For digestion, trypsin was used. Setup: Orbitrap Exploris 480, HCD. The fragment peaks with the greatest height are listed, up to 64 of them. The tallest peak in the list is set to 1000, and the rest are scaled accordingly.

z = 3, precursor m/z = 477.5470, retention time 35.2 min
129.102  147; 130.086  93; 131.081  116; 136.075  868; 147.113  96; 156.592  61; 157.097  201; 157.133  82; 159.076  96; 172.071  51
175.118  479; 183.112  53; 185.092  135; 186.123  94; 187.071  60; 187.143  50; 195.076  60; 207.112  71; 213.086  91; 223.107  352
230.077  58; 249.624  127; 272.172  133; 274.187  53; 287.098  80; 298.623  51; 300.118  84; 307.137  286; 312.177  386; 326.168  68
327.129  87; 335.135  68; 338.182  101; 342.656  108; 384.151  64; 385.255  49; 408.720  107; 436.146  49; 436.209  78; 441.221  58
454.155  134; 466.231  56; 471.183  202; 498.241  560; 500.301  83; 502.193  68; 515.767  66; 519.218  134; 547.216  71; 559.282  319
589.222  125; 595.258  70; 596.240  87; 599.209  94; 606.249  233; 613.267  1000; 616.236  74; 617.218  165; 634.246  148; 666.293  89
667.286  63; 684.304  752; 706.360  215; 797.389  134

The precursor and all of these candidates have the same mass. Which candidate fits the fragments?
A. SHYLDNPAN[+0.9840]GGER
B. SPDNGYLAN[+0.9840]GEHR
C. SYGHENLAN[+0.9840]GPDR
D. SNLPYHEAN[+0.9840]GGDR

B: SPDNGYLAN[+0.9840]GEHR. Per candidate, the matched b and y ions number 1 for A, 15 for B, 1 for C and 2 for D.

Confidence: very high
Labelled peaks:
mz,ion
136.075,Y immonium
156.592,y2++
157.097,a2
159.076,internal-AN[+0.9840]-CO
172.071,internal-NG
175.118,y1
185.092,b2
187.071,internal-AN[+0.9840]
213.086,internal-PD
230.077,internal-DN
249.624,y4++
287.098,internal-DNG
298.623,y5-NH3++
300.118,b3
307.137,y5++
312.177,y2
327.129,internal-PDN
335.135,internal-NGY
342.656,y6++
384.151,internal-PDNG
441.221,y3
454.155,b5-NH3
471.183,b5
498.241,y4
547.216,internal-PDNGY
595.258,y5-H2O
596.240,y5-NH3
606.249,a6
613.267,y5
616.236,b6-H2O
617.218,b6-NH3
634.246,b6
666.293,y6-H2O
684.304,y6
797.389,y7